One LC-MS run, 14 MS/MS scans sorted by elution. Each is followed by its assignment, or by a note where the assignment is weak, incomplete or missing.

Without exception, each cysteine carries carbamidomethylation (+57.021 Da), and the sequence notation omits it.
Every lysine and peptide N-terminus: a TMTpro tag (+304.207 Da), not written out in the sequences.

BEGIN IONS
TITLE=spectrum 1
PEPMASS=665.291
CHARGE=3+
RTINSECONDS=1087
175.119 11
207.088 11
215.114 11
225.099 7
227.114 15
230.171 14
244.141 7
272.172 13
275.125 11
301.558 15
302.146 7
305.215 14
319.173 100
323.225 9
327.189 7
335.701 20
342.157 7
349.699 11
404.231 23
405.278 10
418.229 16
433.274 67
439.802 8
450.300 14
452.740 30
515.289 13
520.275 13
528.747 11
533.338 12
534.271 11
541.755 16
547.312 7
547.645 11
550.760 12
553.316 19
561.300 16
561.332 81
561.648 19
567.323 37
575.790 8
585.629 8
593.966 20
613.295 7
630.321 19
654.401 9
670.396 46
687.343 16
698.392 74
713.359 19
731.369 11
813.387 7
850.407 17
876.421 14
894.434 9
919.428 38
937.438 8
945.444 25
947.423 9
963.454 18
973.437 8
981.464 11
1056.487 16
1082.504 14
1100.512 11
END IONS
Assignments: {"319.173": "y3", "561.300": "y5", "433.274": "b1", "561.332": "b2", "698.392": "b3", "349.699": "b3 2+", "418.229": "b4 2+", "215.114": "y2-NH3", "302.146": "y3-NH3", "630.321": "y6-H3PO4", "731.369": "y7-H3PO4", "894.434": "y8-H3PO4", "452.740": "b5-H3PO4 2+", "534.271": "b6-H3PO4 2+", "405.278": "a1", "533.338": "a2", "670.396": "a3", "244.141": "internal SR", "275.125": "internal HH", "305.215": "intact tag"}
Call: QQHHS[Phospho]YTS[Phospho]LESRG, probability 0.95
Formula: C71[13C]7H123N23[15N]2O32P2
Protein: Protein lin-7 homolog B (Lin7b, O88951)

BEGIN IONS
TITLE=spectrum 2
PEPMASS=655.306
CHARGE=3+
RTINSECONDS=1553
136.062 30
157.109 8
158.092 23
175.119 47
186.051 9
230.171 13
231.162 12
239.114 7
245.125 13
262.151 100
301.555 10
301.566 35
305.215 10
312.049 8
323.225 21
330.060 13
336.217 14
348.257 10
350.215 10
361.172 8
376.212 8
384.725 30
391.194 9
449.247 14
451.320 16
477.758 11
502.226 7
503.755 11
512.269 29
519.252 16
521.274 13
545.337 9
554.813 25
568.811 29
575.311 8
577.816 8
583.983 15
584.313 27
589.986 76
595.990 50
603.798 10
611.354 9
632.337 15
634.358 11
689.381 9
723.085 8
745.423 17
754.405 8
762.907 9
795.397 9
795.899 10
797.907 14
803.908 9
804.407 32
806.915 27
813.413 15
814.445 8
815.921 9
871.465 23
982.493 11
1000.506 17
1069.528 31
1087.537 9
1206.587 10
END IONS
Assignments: {"175.119": "y1", "262.151": "y2", "391.194": "y3", "519.252": "y4", "632.337": "y5", "745.423": "y6", "231.162": "b1 2+", "350.215": "b3 2+", "157.109": "y1-H2O", "158.092": "y1-NH3", "245.125": "y2-NH3", "502.226": "y4-NH3", "814.445": "y7-H3PO4", "871.465": "y8-H3PO4", "1000.506": "y9-H3PO4", "545.337": "b2-NH3", "384.725": "b4-H3PO4 2+", "449.247": "b5-H3PO4 2+", "477.758": "b6-H3PO4 2+", "305.215": "intact tag"}
Call: RTHS[Phospho]EGS[Phospho]LLQESR, probability 0.95
Formula: C68[13C]7H129N23[15N]2O32P2
Protein: Regulator of G-protein signaling 3 (Rgs3, Q9DC04)

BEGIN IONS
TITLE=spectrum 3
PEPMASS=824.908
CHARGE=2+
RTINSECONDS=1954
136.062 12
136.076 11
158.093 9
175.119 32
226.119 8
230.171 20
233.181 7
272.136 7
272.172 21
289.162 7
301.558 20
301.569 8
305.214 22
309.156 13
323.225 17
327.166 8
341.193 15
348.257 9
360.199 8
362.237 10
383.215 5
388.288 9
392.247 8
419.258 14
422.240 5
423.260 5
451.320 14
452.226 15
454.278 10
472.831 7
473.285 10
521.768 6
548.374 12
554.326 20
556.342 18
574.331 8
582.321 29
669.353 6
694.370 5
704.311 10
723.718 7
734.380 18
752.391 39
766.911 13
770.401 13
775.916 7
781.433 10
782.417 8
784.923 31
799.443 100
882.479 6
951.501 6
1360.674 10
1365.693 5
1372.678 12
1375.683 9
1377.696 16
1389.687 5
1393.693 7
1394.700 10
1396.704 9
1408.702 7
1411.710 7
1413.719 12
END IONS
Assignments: {"175.119": "y1", "289.162": "y2", "360.199": "y3", "473.285": "y4", "574.331": "y5", "799.443": "y7", "362.237": "b1", "419.258": "b2", "582.321": "b3", "669.353": "b4", "158.093": "y1-NH3", "272.136": "y2-NH3", "781.433": "y7-H2O", "782.417": "y7-NH3", "882.479": "y8-H3PO4", "752.391": "b5-H3PO4", "554.326": "a3", "775.916": "prec-H3PO4 2+", "226.119": "internal PQ", "309.156": "internal PQT-H2O", "327.166": "internal PQT", "136.076": "imm. Y", "305.214": "intact tag"}
Call: GGYST[Phospho]PQTLANR, probability 0.99
Formula: C61[13C]7H111N18[15N]2O25P
Protein: Calcium-activated potassium channel subunit alpha-1 (Kcnma1, Q08460)

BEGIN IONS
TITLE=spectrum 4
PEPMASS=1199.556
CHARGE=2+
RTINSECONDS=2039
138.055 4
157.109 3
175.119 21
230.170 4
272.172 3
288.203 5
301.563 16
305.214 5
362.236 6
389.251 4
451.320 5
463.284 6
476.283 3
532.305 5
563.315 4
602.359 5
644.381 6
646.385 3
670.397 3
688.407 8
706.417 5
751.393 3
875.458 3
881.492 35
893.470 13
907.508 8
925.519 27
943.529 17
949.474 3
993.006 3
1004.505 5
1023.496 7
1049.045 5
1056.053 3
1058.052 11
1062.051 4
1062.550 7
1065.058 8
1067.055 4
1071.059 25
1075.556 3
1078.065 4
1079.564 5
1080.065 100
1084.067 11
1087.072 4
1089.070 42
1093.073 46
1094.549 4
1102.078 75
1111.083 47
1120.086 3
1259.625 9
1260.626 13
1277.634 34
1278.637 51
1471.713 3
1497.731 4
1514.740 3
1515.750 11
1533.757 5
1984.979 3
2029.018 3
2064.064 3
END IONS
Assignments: {"175.119": "y1", "288.203": "y2", "389.251": "y3", "476.283": "y4", "563.315": "y5", "751.393": "y7", "893.470": "y9", "1277.634": "y13", "362.236": "b1", "463.284": "b2", "157.109": "y1-H2O", "875.458": "y9-H2O", "1004.505": "y10-H2O", "1259.625": "y13-H2O", "1514.740": "y16-H3PO4", "532.305": "b3-H3PO4", "688.407": "b4-H3PO4", "1023.496": "b7-H3PO4", "305.214": "intact tag", "1260.626": "y13-H2O isotope", "1278.637": "y13 isotope"}
Call: GTS[Phospho]RPGT[Phospho]PSAEAASTSSTLR, probability 0.85; else GTS[Phospho]RPGTPS[Phospho]AEAASTSSTLR, probability 0.05
These differ only in where the modification sits.
Formula: C85[13C]7H159N27[15N]2O41P2
Protein: General transcription factor IIF subunit 1 (Gtf2f1, Q3THK3)

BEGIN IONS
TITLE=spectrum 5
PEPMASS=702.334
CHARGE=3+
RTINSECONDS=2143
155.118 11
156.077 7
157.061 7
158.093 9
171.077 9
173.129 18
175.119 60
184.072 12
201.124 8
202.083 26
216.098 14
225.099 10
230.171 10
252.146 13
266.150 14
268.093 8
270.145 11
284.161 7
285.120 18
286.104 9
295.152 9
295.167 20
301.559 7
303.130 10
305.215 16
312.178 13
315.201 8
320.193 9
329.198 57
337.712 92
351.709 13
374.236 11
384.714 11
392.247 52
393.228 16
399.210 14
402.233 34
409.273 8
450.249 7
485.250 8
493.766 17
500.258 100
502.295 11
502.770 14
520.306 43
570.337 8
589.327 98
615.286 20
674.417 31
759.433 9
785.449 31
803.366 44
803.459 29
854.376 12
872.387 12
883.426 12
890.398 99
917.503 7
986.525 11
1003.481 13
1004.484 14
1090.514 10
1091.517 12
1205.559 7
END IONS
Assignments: {"175.119": "y1", "312.178": "y2", "399.210": "y3", "500.258": "y4", "615.286": "y5", "803.366": "y7", "890.398": "y8", "1003.481": "y9", "1090.514": "y10", "392.247": "b1", "520.306": "b2", "158.093": "y1-NH3", "295.152": "y2-NH3", "872.387": "y8-H2O", "502.295": "b2-H2O", "589.327": "b3-H3PO4", "803.459": "b5-H3PO4", "883.426": "b5-H2O", "917.503": "b6-H3PO4", "173.129": "internal SL-CO", "184.072": "internal NS-H2O", "201.124": "internal SL", "202.083": "internal NS", "216.098": "internal TN", "225.099": "internal SH", "285.120": "internal TNS-H2O", "303.130": "internal TNS", "305.215": "intact tag", "1004.484": "y9 isotope", "1091.517": "y10 isotope"}
Call: SQS[Phospho]LTNSLSTSDTSHR, probability 0.98
Formula: C75[13C]7H139N24[15N]2O36P
Protein: Synapsin-3 (Syn3, Q8JZP2)

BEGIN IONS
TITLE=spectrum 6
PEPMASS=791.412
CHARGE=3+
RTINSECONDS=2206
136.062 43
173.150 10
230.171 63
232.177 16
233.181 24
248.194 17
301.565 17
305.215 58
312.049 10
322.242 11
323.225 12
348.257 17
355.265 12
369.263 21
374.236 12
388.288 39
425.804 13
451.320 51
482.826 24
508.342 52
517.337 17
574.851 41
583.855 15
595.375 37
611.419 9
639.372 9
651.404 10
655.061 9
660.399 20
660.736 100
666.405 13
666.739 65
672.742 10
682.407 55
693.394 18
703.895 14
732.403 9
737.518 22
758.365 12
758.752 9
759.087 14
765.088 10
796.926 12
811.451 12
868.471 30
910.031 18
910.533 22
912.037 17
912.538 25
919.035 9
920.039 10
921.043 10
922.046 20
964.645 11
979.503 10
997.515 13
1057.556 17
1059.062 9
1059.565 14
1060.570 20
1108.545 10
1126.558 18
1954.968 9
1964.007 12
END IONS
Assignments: {"451.320": "y1", "508.342": "y2", "595.375": "y3", "682.407": "y4", "811.451": "y5", "868.471": "y6", "997.515": "y7", "1126.558": "y8", "737.518": "b1", "369.263": "b1 2+", "425.804": "b2 2+", "964.645": "b3", "482.826": "b3 2+", "979.503": "y7-H2O", "1108.545": "y8-H2O", "517.337": "b4-H3PO4 2+", "574.851": "b5-H3PO4 2+", "639.372": "b6-H3PO4 2+", "703.895": "b7-H3PO4 2+", "732.403": "b8-H3PO4 2+", "796.926": "b9-H3PO4 2+", "758.752": "prec-H3PO4 3+", "305.215": "intact tag", "759.087": "prec-H3PO4 3+ isotope"}
Call: KLNS[Phospho]DEEGESSGK, probability 0.99
Formula: C78[13C]21H166N19[15N]6O38P
Protein: RNA polymerase-associated protein LEO1 (Leo1, Q5XJE5)

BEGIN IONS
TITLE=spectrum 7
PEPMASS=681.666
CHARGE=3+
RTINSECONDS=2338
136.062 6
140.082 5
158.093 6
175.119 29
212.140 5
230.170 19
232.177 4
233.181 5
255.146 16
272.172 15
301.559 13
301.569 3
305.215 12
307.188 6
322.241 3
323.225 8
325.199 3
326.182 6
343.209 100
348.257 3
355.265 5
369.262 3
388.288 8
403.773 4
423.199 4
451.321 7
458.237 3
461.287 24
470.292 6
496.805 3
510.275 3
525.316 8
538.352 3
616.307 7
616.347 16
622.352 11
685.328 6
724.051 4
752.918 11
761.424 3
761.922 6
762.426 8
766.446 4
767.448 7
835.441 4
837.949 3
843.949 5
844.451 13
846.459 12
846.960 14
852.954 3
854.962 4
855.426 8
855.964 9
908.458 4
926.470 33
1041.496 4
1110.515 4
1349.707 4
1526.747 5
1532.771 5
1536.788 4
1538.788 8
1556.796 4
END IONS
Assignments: {"175.119": "y1", "272.172": "y2", "343.209": "y3", "458.237": "y4", "616.307": "y6", "369.262": "b1 2+", "510.275": "b3 2+", "158.093": "y1-NH3", "255.146": "y2-NH3", "325.199": "y3-H2O", "326.182": "y3-NH3", "685.328": "y7-H3PO4", "855.426": "y9-H3PO4", "926.470": "y10-H3PO4", "1041.496": "y11-H3PO4", "403.773": "b2-H3PO4 2+", "461.287": "b3-H3PO4 2+", "496.805": "b4-H3PO4 2+", "525.316": "b5-H3PO4 2+", "305.215": "intact tag"}
Call: KS[Phospho]DAGIS[Phospho]SADAPR, probability 0.95
Formula: C67[13C]14H139N19[15N]4O33P2
Protein: Leucine-rich repeat and immunoglobulin-like domain-containing nogo receptor-interacting protein 1 (Lingo1, Q9D1T0)

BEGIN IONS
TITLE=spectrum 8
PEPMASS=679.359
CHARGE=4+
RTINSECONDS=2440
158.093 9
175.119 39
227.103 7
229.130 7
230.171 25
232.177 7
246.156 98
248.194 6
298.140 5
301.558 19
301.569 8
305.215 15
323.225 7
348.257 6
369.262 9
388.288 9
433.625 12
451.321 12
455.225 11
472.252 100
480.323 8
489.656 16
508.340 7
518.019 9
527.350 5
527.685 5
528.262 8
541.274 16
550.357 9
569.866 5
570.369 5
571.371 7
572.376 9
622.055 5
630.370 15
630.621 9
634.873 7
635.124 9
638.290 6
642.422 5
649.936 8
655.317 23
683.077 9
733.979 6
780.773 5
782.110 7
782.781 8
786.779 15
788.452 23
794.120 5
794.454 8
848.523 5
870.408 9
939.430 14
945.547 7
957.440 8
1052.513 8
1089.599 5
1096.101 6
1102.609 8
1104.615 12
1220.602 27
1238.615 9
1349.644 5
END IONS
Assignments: {"175.119": "y1", "246.156": "y2", "472.252": "y4", "369.262": "b1 2+", "649.936": "b3 2+", "433.625": "b3 3+", "733.979": "b5 2+", "489.656": "b5 3+", "527.350": "b6 3+", "158.093": "y1-NH3", "229.130": "y2-NH3", "455.225": "y4-NH3", "541.274": "y5-H3PO4", "655.317": "y6-H3PO4", "870.408": "y8-H3PO4", "227.103": "internal EP", "298.140": "internal EPA", "305.215": "intact tag", "527.685": "b6 3+ isotope"}
Call: KKEPAIS[Phospho]SQNS[Phospho]PEAR, probability 0.95; else KKEPAISS[Phospho]QNS[Phospho]PEAR, probability 0.05
These differ only in where the modification sits.
Formula: C92[13C]21H193N25[15N]6O40P2
Protein: Transcription elongation factor A protein 1 (Tcea1, P10711)

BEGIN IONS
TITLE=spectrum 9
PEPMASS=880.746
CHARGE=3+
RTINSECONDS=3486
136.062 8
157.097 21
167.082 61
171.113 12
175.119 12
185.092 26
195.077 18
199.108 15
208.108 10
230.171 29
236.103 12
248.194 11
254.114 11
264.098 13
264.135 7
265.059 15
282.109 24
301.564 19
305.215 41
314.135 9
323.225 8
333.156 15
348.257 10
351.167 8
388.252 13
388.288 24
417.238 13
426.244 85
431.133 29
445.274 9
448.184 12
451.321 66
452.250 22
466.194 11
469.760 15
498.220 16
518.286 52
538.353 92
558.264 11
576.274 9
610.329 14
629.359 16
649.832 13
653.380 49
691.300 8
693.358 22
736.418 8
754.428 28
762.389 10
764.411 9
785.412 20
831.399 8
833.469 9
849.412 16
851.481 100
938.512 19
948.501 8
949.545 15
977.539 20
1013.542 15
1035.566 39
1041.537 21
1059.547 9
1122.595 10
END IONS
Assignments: {"451.321": "y1", "538.353": "y2", "653.380": "y3", "754.428": "y4", "851.481": "y5", "426.244": "y5 2+", "938.512": "y6", "469.760": "y6 2+", "1035.566": "y7", "518.286": "y7 2+", "1122.595": "y8", "610.329": "y9 2+", "452.250": "b1", "693.358": "b4", "736.418": "y4-H2O", "833.469": "y5-H2O", "417.238": "y5-H2O 2+", "445.274": "b2-CH4SO", "629.359": "b4-CH4SO", "849.412": "b6-H3PO4", "1059.547": "b8-H3PO4", "157.097": "internal PS-CO", "167.082": "internal PS-H2O", "171.113": "internal PT-CO", "185.092": "internal PS", "199.108": "internal PT", "265.059": "internal S[Phospho]P", "314.135": "internal PTD", "498.220": "internal PSPTD", "305.215": "intact tag"}
Call: M[Oxidation]GPSSS[Phospho]PIPS[Phospho]PSPSPTDSK, probability 0.75; else M[Oxidation]GPSS[Phospho]SPIPS[Phospho]PSPSPTDSK, probability 0.20
These differ only in where the modification sits.
Protein: Protein kinase C gamma type (Prkcg, P63318)

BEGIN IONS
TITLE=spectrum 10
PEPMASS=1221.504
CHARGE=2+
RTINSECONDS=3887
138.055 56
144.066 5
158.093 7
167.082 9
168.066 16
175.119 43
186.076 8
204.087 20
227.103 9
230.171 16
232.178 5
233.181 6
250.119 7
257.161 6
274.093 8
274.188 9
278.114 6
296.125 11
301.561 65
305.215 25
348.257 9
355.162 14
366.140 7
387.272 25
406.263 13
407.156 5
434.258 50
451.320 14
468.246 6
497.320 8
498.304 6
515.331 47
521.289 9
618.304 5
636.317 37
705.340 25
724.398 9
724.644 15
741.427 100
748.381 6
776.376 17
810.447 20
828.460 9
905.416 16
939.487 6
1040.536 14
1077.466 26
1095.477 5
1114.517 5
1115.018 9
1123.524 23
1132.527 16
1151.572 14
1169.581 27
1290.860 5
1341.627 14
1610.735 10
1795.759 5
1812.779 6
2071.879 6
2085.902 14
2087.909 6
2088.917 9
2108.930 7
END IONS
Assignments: {"175.119": "y1", "274.188": "y2", "387.272": "y3", "515.331": "y4", "741.427": "y6", "434.258": "b1", "521.289": "b2", "636.317": "b3", "158.093": "y1-NH3", "257.161": "y2-NH3", "497.320": "y4-H2O", "498.304": "y4-NH3", "724.398": "y6-NH3", "810.447": "y7-H3PO4", "939.487": "y8-H3PO4", "1040.536": "y9-H3PO4", "1169.581": "y10-H3PO4", "1341.627": "y12-H3PO4", "618.304": "b3-H2O", "705.340": "b4-H3PO4", "776.376": "b5-H3PO4", "905.416": "b6-H3PO4", "1077.466": "b8-H3PO4", "406.263": "a1", "227.103": "internal PE", "355.162": "internal PEQ", "468.246": "internal PEQL", "305.215": "intact tag"}
Call: ESDS[Phospho]AEGDETES[Phospho]PEQLVR, probability 0.90; else ESDS[Phospho]AEGDET[Phospho]ESPEQLVR, probability 0.05
These differ only in where the modification sits.
Formula: C86[13C]7H151N23[15N]2O47P2

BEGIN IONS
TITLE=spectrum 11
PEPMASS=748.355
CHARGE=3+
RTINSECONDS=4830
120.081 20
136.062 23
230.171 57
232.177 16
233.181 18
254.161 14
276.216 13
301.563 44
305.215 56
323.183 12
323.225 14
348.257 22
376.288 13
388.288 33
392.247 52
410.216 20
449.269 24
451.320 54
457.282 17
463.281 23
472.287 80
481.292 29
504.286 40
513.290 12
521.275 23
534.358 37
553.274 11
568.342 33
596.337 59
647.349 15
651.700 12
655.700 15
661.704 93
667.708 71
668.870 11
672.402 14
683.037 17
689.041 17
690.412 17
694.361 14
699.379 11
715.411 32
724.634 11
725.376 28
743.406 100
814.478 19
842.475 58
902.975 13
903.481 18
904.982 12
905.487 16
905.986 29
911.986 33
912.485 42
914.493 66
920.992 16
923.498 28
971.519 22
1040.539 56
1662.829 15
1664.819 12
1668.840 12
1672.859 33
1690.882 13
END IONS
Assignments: {"451.320": "y1", "553.274": "y6 2+", "392.247": "b1", "449.269": "b2", "596.337": "b3", "743.406": "b4", "842.475": "b5", "971.519": "b6", "534.358": "y2-CH4SO", "504.286": "y6-H3PO4 2+", "521.275": "y6-CH4SO 2+", "1040.539": "b7-H3PO4", "647.349": "b9-H3PO4 2+", "568.342": "a3", "715.411": "a4", "814.478": "a5", "120.081": "imm. F", "305.215": "intact tag"}
Call: SGFFVES[Phospho]PRS[Phospho]SM[Oxidation]K, probability 0.60; else SGFFVES[Phospho]PRSS[Phospho]M[Oxidation]K, probability 0.35
These differ only in where the modification sits.
Protein: Potassium voltage-gated channel subfamily B member 1 (Kcnb1, Q03717)

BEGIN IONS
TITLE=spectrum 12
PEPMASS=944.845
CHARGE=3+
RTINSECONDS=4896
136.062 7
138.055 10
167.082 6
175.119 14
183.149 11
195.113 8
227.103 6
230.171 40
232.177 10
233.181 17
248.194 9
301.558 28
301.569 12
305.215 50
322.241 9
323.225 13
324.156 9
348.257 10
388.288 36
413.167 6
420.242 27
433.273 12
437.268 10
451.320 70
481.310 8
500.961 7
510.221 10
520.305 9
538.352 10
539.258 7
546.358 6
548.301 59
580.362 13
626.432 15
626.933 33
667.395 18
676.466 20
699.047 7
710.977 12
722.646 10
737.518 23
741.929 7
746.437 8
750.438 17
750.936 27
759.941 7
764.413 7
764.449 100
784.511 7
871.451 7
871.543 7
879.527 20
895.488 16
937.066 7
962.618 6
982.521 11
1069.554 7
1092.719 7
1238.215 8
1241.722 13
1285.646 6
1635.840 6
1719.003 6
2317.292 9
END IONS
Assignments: {"451.320": "y1", "580.362": "y2", "667.395": "y3", "764.449": "y4", "895.488": "y5", "982.521": "y6", "1069.554": "y7", "737.518": "b1", "746.437": "y4-H2O", "1285.646": "y9-H3PO4", "626.933": "b3-H3PO4 2+", "676.466": "b4-H3PO4 2+", "305.215": "intact tag"}
Call: KKT[Phospho]VS[Phospho]FSSMPSEK, probability 0.90; else KKT[Phospho]VSFS[Phospho]SMPSEK, probability 0.10
These differ only in where the modification sits.
Formula: C95[13C]28H208N20[15N]8O39P2S
Protein: Inactive phospholipase C-like protein 1 (Plcl1, Q3USB7)

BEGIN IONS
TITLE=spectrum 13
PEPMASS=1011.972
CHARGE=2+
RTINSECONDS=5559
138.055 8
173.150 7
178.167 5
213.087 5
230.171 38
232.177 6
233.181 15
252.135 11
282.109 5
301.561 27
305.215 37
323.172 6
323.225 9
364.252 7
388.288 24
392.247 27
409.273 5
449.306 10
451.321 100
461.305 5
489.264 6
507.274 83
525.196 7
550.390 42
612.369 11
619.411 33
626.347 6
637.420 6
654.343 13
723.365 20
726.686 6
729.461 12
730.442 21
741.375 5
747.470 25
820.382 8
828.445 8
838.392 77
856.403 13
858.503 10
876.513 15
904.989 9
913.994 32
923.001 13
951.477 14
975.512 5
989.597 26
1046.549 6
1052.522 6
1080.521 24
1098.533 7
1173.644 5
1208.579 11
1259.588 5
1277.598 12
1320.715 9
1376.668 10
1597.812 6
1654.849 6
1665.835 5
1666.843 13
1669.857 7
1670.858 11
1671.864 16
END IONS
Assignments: {"451.321": "y1", "550.390": "y2", "392.247": "b1", "507.274": "b2", "654.343": "b3", "619.411": "y3-H3PO4", "747.470": "y4-H3PO4", "876.513": "y5-H3PO4", "989.597": "y6-H3PO4", "489.264": "b2-H2O", "723.365": "b4-H3PO4", "838.392": "b5-H3PO4", "951.477": "b6-H3PO4", "1080.521": "b7-H3PO4", "1208.579": "b8-H3PO4", "364.252": "a1", "626.347": "a3", "305.215": "intact tag"}
Call: SDFS[Phospho]DLEQS[Phospho]VK, probability 0.99
Formula: C69[13C]14H135N15[15N]4O34P2
Protein: Semaphorin-4D (Sema4d, O09126)

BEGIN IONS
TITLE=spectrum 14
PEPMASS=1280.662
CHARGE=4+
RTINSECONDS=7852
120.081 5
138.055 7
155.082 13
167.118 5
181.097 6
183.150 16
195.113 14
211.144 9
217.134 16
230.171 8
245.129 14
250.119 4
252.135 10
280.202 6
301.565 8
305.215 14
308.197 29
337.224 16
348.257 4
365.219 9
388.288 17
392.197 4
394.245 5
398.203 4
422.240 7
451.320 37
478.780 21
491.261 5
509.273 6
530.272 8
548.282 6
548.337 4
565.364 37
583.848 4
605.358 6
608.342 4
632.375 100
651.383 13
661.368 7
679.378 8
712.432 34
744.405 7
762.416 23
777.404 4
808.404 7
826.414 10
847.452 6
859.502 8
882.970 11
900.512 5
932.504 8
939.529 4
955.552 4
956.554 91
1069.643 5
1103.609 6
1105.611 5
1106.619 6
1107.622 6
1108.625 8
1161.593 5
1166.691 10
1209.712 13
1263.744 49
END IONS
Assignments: {"451.320": "y1", "565.364": "y2", "712.432": "y3", "859.502": "y4", "956.554": "y5", "478.780": "y5 2+", "1069.643": "y6", "1166.691": "y7", "583.848": "y7 2+", "1263.744": "y8", "632.375": "y8 2+", "548.337": "y2-NH3", "939.529": "y5-NH3", "155.082": "internal PG", "167.118": "internal PP-CO", "183.150": "internal IP-CO", "195.113": "internal PP", "211.144": "internal IP", "217.134": "internal PF-CO", "245.129": "internal PF", "252.135": "internal PGP", "308.197": "internal PPL", "365.219": "internal IPGP", "392.197": "internal PFF", "422.240": "internal PGPLG", "509.273": "internal PGPLGS", "120.081": "imm. F", "305.215": "intact tag"}
Call: SQQQKPEEEAVSSSQS[Phospho]PTATEIPGPLGSGLM[Oxidation]PPLPFFNK, probability 0.25; else SQQQKPEEEAVS[Phospho]SSQSPTATEIPGPLGSGLM[Oxidation]PPLPFFNK, probability 0.05; else SQQQKPEEEAVSS[Phospho]SQSPTATEIPGPLGSGLM[Oxidation]PPLPFFNK, probability 0.05; else SQQQKPEEEAVSSS[Phospho]QSPTATEIPGPLGSGLM[Oxidation]PPLPFFNK, probability 0.05
These differ only in where the modification sits.

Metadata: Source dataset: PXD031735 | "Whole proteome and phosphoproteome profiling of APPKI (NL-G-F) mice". Organism of origin: Mus musculus. Brains lysed, digested, labeled with 16 TMT tags and pooled; basic pH RP fractionation, 95% phosphopeptide enrichment and 5% whole proteome; nano-LC 2.5 h (proteome) or 4 h (phospho) gradient on Q Exactive HF. Conditions of this sample: material: brain. Digestion enzyme: trypsin. Instrument: Q Exactive HF; fragmentation: HCD.